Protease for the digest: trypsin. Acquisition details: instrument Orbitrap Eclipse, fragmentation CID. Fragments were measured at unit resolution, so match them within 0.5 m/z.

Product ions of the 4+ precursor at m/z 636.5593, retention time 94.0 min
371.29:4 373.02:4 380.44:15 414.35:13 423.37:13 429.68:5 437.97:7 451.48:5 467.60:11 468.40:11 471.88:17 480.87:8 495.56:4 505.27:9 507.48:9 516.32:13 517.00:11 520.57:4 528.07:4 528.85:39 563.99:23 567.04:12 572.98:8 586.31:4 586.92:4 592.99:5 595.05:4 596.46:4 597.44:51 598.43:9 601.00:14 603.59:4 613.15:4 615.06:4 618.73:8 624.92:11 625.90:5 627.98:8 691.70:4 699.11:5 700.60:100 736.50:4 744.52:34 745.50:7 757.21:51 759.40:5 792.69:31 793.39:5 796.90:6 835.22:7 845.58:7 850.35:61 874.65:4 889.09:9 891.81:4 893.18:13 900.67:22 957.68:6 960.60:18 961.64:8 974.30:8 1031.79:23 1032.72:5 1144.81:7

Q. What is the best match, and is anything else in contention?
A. [TMTpro]-YEFTDALLC[Carbamidomethyl]HDDELEGRR [0.99]

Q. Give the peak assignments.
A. 700.60 -> y11^2+, 850.35 -> y14^2+, 597.44 -> b2, 757.21 -> y12^2+, 528.85 -> y13^3+, 744.52 -> b3, 792.69 -> y13^2+, 563.99 -> y9^2+, 900.67 -> y15^2+, 960.60 -> b5, 380.44 -> y6^2+, 601.00 -> y15^3+, 893.18 -> b12^2+, 516.32 -> b6^2+, 423.37 -> b4^2+, 567.04 -> y14^3+, 467.60 -> y11^3+, 505.27 -> y12^3+, 598.43 -> b2 iso1, 572.98 -> b7^2+, 974.30 -> y16^2+, 961.64 -> b5 iso1, 437.97 -> y7^2+, 845.58 -> b4, 1144.81 -> b7, 745.50 -> b3 iso1, 957.68 -> b13^2+, 874.65 -> y7

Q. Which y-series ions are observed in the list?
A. y6, y7, y9, y11, y12, y13, y14, y15 and y16.

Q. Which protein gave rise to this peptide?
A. Prolyl 3-hydroxylase OGFOD1 (OGFOD1, Q8N543), residues 146 to 163.